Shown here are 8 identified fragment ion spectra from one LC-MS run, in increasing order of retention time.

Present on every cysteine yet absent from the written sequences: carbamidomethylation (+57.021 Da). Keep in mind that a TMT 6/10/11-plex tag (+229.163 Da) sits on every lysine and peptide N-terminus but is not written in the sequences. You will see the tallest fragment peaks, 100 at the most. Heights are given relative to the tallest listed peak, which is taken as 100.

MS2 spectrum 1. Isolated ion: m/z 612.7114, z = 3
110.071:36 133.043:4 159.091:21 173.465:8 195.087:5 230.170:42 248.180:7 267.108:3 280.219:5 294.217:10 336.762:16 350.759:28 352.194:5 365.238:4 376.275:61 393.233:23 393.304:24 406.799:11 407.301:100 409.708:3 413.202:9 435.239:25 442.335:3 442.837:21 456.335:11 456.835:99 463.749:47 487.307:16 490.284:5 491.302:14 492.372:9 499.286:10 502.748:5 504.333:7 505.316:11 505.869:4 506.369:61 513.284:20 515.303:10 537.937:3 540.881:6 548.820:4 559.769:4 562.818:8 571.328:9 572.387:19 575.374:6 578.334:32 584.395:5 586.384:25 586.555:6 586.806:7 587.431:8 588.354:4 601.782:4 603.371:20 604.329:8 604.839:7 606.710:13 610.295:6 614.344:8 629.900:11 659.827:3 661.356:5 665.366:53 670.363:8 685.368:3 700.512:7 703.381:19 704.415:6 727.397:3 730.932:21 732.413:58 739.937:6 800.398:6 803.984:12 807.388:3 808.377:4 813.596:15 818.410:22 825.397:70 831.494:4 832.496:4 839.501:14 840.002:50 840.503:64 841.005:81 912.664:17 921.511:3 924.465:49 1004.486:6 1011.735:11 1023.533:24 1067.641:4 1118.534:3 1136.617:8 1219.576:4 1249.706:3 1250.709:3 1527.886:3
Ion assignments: [(133.043, "imm C(cam)"), (230.170, "tag ion"), (294.217, "b1(2+)"), (350.759, "b2(2+)"), (376.275, "y1"), (407.301, "b3(2+)"), (413.202, "y5(2+)"), (456.835, "b4(2+)"), (491.302, "y2"), (506.369, "b5(2+)"), (578.334, "y3"), (586.384, "b6(2+)"), (587.431, "b1"), (606.710, "precursor-H2O(3+)"), (629.900, "b7(2+)"), (665.366, "y4"), (700.512, "b2"), (730.932, "b9(2+)"), (807.388, "y5-H2O"), (808.377, "y5-NH3"), (813.596, "b3"), (825.397, "y5"), (912.664, "b4"), (924.465, "y6"), (1011.735, "b5"), (1023.533, "y7"), (1136.617, "y8"), (1249.706, "y9"), (1250.709, "y9+i")]
Call: KLLVVCSSDK, probability 99%
PTMs: only the fixed ones
Formula: C73[13C]12H149N16[15N]3O22S
Bonds covered: 9 of 9
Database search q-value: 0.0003
Protein: ATP synthase subunit gamma (CTHT_0057740, G0SCM3)
Residues: 94-103
Taxon: Chaetomium thermophilum
Stretches of unproven order: none

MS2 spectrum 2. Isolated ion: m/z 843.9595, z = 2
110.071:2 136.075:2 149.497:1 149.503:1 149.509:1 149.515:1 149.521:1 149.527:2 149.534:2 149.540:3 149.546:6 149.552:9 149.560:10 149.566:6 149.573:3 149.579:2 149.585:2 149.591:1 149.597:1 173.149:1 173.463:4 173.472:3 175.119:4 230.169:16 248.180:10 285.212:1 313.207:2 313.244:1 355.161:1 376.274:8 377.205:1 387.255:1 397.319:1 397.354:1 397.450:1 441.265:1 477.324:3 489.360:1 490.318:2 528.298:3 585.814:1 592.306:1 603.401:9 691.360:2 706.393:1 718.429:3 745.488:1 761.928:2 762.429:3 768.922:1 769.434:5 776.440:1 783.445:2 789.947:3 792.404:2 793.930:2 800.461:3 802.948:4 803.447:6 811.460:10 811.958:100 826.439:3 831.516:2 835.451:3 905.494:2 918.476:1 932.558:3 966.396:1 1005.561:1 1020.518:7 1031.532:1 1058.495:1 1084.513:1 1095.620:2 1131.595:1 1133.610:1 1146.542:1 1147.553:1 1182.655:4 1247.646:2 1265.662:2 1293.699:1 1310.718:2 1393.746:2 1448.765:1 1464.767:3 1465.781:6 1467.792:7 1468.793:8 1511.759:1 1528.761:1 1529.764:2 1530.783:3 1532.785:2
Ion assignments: [(136.075, "imm Y"), (230.169, "tag ion"), (376.274, "y1"), (377.205, "b1"), (441.265, "b2-CH4SO"), (490.318, "y2"), (528.298, "b3-CH4SO"), (592.306, "b3"), (603.401, "y3"), (691.360, "b4-CH4SO"), (718.429, "y4"), (792.404, "b5-CH4SO"), (811.958, "precursor-CH4SO(2+)"), (831.516, "y5"), (835.451, "precursor-NH3(2+)"), (905.494, "b6-CH4SO"), (932.558, "y6"), (1020.518, "b7-CH4SO"), (1084.513, "b7"), (1095.620, "y7"), (1133.610, "b8-CH4SO"), (1182.655, "y8"), (1247.646, "b9-CH4SO"), (1293.699, "y9-NH3"), (1310.718, "y9")]
Call: M[+15.9949]QSYTLDLNK, probability 90%
PTMs: oxidation on M1
Formula: C68[13C]8H125N15[15N]2O23S
Bonds covered: 9 of 9
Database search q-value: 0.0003
Protein: Succinate dehydrogenase [ubiquinone] iron-sulfur subunit, mitochondrial (CTHT_0054850, G0SBU7)
Residues: 74-83
Taxon: Chaetomium thermophilum
Stretches of unproven order: none

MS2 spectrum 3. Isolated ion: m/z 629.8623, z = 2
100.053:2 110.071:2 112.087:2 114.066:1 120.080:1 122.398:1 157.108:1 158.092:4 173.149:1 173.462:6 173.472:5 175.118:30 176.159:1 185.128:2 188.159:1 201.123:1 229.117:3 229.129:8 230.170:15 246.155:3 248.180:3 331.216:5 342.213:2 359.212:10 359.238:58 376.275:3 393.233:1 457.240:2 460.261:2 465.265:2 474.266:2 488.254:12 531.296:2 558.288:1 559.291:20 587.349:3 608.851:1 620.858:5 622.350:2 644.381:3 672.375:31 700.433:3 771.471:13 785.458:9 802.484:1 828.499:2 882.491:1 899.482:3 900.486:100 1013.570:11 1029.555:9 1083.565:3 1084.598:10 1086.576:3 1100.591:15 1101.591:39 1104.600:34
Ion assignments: [(112.087, "imm R-NH3"), (157.108, "y1-H2O"), (158.092, "y1-NH3"), (175.118, "y1"), (185.128, "AI internal"), (201.123, "LD-CO internal"), (229.117, "LD internal"), (229.129, "y2-NH3"), (230.170, "tag ion"), (246.155, "y2"), (331.216, "a1"), (342.213, "y3-NH3"), (359.212, "b1"), (359.238, "y3"), (457.240, "y4-NH3"), (460.261, "a2"), (474.266, "y4"), (488.254, "b2"), (531.296, "a3"), (559.291, "b3"), (587.349, "y5"), (620.858, "precursor-H2O(2+)"), (644.381, "a4"), (672.375, "b4"), (700.433, "y6"), (771.471, "y7"), (785.458, "b5"), (900.486, "b6"), (1013.570, "b7"), (1084.598, "b8")]
Call: EEAILDIAR, probability 99%
PTMs: only the fixed ones
Formula: C52[13C]4H96N13[15N]O18
Bonds covered: 8 of 8
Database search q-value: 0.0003
Protein: EDC4-like protein pdc1 beta-propeller domain-containing protein (CTHT_0007720, G0RYS4)
Residues: 563-571
Taxon: Chaetomium thermophilum
Stretches of unproven order: none

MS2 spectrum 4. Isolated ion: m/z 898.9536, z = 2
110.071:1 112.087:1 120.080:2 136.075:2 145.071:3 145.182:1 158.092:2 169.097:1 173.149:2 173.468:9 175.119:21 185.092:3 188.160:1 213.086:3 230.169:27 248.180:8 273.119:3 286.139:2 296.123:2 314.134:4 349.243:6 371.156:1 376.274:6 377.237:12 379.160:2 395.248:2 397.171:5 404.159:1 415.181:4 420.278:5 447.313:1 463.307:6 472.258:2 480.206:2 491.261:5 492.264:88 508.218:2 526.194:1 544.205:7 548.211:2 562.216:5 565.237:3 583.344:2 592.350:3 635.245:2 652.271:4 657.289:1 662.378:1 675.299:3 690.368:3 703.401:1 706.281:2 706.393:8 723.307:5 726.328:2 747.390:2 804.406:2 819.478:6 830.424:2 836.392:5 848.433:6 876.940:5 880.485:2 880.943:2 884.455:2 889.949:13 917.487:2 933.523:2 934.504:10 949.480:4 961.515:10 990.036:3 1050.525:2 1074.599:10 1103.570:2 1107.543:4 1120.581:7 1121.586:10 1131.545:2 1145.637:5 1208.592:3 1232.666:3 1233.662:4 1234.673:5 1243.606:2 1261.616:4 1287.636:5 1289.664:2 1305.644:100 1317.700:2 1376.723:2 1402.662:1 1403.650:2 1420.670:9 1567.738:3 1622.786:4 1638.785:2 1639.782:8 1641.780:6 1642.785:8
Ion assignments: [(112.087, "imm R-NH3"), (120.080, "imm F"), (158.092, "y1-NH3"), (175.119, "y1"), (185.092, "DP-CO internal"), (213.086, "DP internal"), (230.169, "tag ion"), (273.119, "y2-NH3"), (296.123, "DPT-H2O internal"), (314.134, "DPT internal"), (349.243, "a1"), (371.156, "DPTG internal"), (377.237, "b1"), (404.159, "y3-NH3"), (492.264, "b2"), (508.218, "y4"), (548.211, "y5-NH3"), (565.237, "y5"), (583.344, "PTGTLI internal"), (635.245, "y6-NH3"), (652.271, "y6"), (690.368, "b4"), (706.281, "y7-NH3"), (723.307, "y7"), (747.390, "b5"), (830.424, "b6-H2O"), (836.392, "y8"), (848.433, "b6"), (889.949, "precursor-H2O(2+)"), (933.523, "a7"), (949.480, "y9"), (961.515, "b7"), (1050.525, "y10"), (1074.599, "b8"), (1107.543, "y11"), (1145.637, "b9"), (1208.592, "y12"), (1232.666, "b10"), (1233.662, "b10+i"), (1234.673, "b10+2i"), (1287.636, "y13-H2O"), (1305.644, "y13"), (1376.723, "b12"), (1402.662, "y14-H2O"), (1403.650, "y14-NH3"), (1420.670, "y14"), (1622.786, "b14")]
Call: FDPTGTLIASGSMDR, probability 99%
PTMs: only the fixed ones
Formula: C74[13C]4H126N19[15N]O26S
Bonds covered: 13 of 14
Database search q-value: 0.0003
Protein: Anaphase-promoting complex subunit 4-like WD40 domain-containing protein (CTHT_0047230, G0S9U7)
Residues: 68-82
Taxon: Chaetomium thermophilum
Stretches of unproven order: M13-D14

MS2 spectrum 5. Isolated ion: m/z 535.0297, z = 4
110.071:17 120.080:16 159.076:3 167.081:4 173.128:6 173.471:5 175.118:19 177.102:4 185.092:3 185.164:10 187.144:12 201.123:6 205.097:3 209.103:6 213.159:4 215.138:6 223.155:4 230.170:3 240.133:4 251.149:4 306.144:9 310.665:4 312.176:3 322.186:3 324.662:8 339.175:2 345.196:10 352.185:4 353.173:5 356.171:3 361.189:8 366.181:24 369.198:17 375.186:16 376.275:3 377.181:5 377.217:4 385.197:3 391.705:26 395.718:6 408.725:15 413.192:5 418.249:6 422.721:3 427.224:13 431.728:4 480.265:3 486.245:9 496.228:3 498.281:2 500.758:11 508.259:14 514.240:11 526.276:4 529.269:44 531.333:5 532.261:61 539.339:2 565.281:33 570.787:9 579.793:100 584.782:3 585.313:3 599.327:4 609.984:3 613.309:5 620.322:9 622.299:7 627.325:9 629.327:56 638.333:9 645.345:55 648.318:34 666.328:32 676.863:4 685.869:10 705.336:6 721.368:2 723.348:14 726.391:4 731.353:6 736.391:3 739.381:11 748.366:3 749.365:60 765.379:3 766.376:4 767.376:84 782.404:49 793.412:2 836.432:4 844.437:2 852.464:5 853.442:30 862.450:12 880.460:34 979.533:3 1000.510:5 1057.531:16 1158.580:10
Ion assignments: [(110.071, "imm H"), (120.080, "imm F"), (159.076, "GT internal"), (173.128, "VT-CO internal"), (175.118, "y1"), (177.102, "GF-CO internal"), (185.164, "LV-CO internal"), (187.144, "TL-CO internal"), (201.123, "VT internal"), (205.097, "GF internal"), (209.103, "AH internal"), (213.159, "LV internal"), (215.138, "TL internal"), (223.155, "HI-CO internal"), (230.170, "tag ion"), (251.149, "HI internal"), (306.144, "TGF internal"), (312.176, "y2"), (322.186, "AHI internal"), (345.196, "b1"), (356.171, "FAH internal"), (369.198, "y3"), (377.181, "TGFA internal"), (391.705, "y6(2+)"), (413.192, "GFAH internal"), (427.224, "y7(2+)"), (480.265, "a2"), (500.758, "y8(2+)"), (508.259, "b2"), (529.269, "y9(2+)"), (532.261, "y4"), (565.281, "b3"), (570.787, "y10-H2O(2+)"), (579.793, "y10(2+)"), (620.322, "y11-H2O(2+)"), (629.327, "y11(2+)"), (638.333, "a4"), (645.345, "y5"), (648.318, "b4-H2O"), (666.328, "b4"), (676.863, "y12-H2O(2+)"), (685.869, "y12(2+)"), (736.391, "y13(2+)"), (739.381, "a5"), (749.365, "b5-H2O"), (765.379, "y6-NH3"), (767.376, "b5"), (782.404, "y6"), (852.464, "a6"), (853.442, "y7"), (862.450, "b6-H2O"), (880.460, "b6"), (979.533, "b7"), (1000.510, "y8"), (1057.531, "y9"), (1158.580, "y10")]
Call: DYGTTLVTGFAHIYGHR, probability 99%
PTMs: only the fixed ones
Formula: C95[13C]4H146N25[15N]O27
Bonds covered: 16 of 16
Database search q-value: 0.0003
Protein: methylcrotonoyl-CoA carboxylase (CTHT_0013320, G0S1E6)
Residues: 410-426
Taxon: Chaetomium thermophilum
Stretches of unproven order: none

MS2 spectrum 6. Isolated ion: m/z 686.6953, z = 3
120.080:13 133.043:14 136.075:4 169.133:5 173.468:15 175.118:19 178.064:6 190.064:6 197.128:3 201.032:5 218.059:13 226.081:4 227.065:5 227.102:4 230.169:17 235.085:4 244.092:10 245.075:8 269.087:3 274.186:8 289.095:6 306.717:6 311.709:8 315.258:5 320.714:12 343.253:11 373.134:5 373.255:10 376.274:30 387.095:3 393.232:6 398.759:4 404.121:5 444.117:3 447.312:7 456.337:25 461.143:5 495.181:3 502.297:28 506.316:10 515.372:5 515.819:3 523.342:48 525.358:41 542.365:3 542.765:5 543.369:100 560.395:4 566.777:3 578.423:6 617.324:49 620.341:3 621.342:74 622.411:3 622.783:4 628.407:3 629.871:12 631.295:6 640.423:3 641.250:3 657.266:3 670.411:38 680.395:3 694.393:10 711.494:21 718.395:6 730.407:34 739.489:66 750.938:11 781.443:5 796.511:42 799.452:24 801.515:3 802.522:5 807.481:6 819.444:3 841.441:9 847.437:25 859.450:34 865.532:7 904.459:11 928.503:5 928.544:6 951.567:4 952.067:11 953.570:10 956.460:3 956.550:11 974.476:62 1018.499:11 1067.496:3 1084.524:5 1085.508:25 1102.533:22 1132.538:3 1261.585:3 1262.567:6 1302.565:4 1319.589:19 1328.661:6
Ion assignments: [(133.043, "imm C(cam)"), (169.133, "PV-CO internal"), (175.118, "y1"), (190.064, "GC-CO internal"), (197.128, "PV internal"), (218.059, "GC internal"), (227.065, "DE-H2O internal"), (230.169, "tag ion"), (244.092, "QD internal"), (245.075, "DE internal"), (274.186, "y2"), (289.095, "CQ internal"), (315.258, "a1"), (343.253, "b1"), (373.134, "QDE internal"), (373.255, "y3"), (404.121, "CQD internal"), (456.337, "b2"), (461.143, "GCQD internal"), (502.297, "y4"), (515.372, "a3"), (525.358, "b3-H2O"), (542.765, "y9-H2O(2+)"), (543.369, "b3"), (617.324, "y5"), (622.411, "b4-H2O"), (622.783, "y10-H2O(2+)"), (640.423, "b4"), (657.266, "PVGCQD internal"), (711.494, "a5"), (730.407, "y6"), (739.489, "b5"), (796.511, "b6"), (841.441, "y7-H2O"), (859.450, "y7"), (928.544, "a7"), (956.460, "y8-H2O"), (956.550, "b7"), (974.476, "y8"), (1084.524, "y9-H2O"), (1085.508, "y9-NH3"), (1102.533, "y9"), (1262.567, "y10"), (1302.565, "y11-NH3"), (1319.589, "y11"), (1328.661, "b10")]
Call: LLSPVGCQDEIDEVVR, probability 99%
PTMs: only the fixed ones
Formula: C85[13C]4H149N22[15N]O30S
Bonds covered: 15 of 15
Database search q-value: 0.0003
Protein: Phosphoacetylglucosamine mutase (CTHT_0052760, G0SDR9)
Residues: 483-498
Taxon: Chaetomium thermophilum
Stretches of unproven order: none

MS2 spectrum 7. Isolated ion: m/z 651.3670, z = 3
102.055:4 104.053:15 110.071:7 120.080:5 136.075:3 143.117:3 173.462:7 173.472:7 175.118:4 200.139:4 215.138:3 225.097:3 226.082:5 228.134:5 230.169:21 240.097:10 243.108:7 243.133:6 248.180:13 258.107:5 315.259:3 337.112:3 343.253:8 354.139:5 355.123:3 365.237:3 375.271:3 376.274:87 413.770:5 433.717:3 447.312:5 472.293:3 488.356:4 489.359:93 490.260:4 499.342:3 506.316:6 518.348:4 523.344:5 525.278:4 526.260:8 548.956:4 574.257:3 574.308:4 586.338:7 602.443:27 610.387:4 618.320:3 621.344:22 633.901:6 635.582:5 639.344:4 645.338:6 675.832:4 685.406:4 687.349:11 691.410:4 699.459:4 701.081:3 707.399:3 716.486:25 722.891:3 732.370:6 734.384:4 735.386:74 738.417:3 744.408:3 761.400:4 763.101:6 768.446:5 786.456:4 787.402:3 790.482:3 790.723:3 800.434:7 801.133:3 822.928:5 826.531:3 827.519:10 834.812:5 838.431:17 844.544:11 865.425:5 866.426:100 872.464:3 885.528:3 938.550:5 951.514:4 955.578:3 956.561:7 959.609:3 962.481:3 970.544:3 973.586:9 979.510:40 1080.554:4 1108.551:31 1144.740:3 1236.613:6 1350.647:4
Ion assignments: [(102.055, "imm E"), (104.053, "imm M"), (136.075, "imm Y"), (200.139, "NL-CO internal"), (215.138, "LE-CO internal"), (228.134, "NL internal"), (230.169, "tag ion"), (240.097, "EQ-H2O internal"), (243.108, "QN internal"), (243.133, "LE internal"), (258.107, "EQ internal"), (315.259, "a1"), (343.253, "b1"), (376.274, "y1"), (489.359, "y2"), (506.316, "b2"), (602.443, "y3"), (621.344, "b3"), (699.459, "y4-NH3"), (716.486, "y4"), (735.386, "b4"), (827.519, "y5-NH3"), (838.431, "a5"), (844.544, "y5"), (866.426, "b5"), (951.514, "a6"), (955.578, "y6-H2O"), (956.561, "y6-NH3"), (962.481, "b6-NH3"), (973.586, "y6"), (979.510, "b6"), (1080.554, "a7"), (1108.551, "b7"), (1236.613, "b8"), (1350.647, "b9")]
Call: LYDNMLEQNLIK, probability 99%
PTMs: only the fixed ones
Formula: C82[13C]8H148N18[15N]2O25S
Bonds covered: 11 of 11
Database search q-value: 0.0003
Protein: PCI domain-containing protein (CTHT_0005900, G0RY95)
Residues: 326-337
Taxon: Chaetomium thermophilum
Stretches of unproven order: none

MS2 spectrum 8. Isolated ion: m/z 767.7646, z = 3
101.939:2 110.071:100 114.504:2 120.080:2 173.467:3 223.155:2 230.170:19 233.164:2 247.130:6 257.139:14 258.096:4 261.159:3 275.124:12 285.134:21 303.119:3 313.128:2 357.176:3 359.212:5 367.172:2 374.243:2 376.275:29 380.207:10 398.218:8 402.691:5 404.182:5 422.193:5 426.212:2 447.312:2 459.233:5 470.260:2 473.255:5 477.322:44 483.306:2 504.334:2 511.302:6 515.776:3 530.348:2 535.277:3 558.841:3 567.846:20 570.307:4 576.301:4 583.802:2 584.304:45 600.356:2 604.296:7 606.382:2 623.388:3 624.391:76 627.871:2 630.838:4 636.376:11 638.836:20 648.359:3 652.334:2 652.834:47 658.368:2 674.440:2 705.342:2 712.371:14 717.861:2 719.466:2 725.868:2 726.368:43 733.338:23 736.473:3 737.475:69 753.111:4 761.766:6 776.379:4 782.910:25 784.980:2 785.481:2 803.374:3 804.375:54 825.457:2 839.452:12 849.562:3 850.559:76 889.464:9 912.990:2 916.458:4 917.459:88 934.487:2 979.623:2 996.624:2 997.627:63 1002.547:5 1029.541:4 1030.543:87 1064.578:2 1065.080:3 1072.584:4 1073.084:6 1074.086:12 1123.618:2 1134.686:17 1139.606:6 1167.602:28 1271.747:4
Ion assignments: [(110.071, "imm H"), (120.080, "imm F"), (230.170, "tag ion"), (233.164, "FL-CO internal"), (247.130, "HH-CO internal"), (257.139, "HF-CO internal"), (261.159, "FL internal"), (275.124, "HH internal"), (285.134, "HF internal"), (359.212, "b1"), (374.243, "FLL internal"), (376.275, "y1"), (398.218, "HFL internal"), (422.193, "HHF internal"), (473.255, "b2"), (477.322, "y2"), (511.302, "HFLL internal"), (535.277, "IHHF internal"), (558.841, "y7-H2O(2+)"), (567.846, "y7(2+)"), (576.301, "a3"), (584.304, "b8(2+)"), (604.296, "b3"), (606.382, "y3-H2O"), (624.391, "y3"), (636.376, "y8(2+)"), (648.359, "y14(3+)"), (652.834, "b9(2+)"), (705.342, "a4"), (717.861, "b10-NH3(2+)"), (719.466, "y4-H2O"), (726.368, "b10(2+)"), (733.338, "b4"), (737.475, "y4"), (761.766, "precursor-H2O(3+)"), (776.379, "a5"), (782.910, "b11(2+)"), (784.980, "y11(2+)"), (785.481, "y11(2+)+i"), (804.375, "b5"), (839.452, "b12(2+)"), (850.559, "y5"), (889.464, "a6"), (912.990, "b13(2+)"), (917.459, "b6"), (979.623, "y6-H2O"), (997.627, "y6"), (1002.547, "a7"), (1030.543, "b7"), (1134.686, "y7"), (1139.606, "a8"), (1167.602, "b8"), (1271.747, "y8")]
Call: ENMEALIHHFLLFTK, probability 99%
PTMs: only the fixed ones
Formula: C102[13C]8H171N23[15N]2O26S
Bonds covered: 14 of 14
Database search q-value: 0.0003
Protein: NADH-ubiquinone oxidoreductase 49 kDa subunit-like protein (CTHT_0057080, G0SCG0)
Residues: 416-430
Taxon: Chaetomium thermophilum
Stretches of unproven order: none

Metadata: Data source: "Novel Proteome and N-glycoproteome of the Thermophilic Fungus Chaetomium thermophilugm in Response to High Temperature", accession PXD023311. The sample derives from Thermochaetoides thermophila. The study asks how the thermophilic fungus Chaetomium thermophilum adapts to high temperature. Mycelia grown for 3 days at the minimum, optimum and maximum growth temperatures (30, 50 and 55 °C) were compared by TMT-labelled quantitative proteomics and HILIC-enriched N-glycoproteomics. The sample: strain: CGMCC 3.17990; material: mycelium; medium: CCM medium; time: 3 days growth; temperature: 30, 50 and 55 °C mixed in one TMT set; fraction: 6. The proteins underwent trypsin digestion. The measurements used Q Exactive Plus as the mass spectrometer and HCD for fragmentation.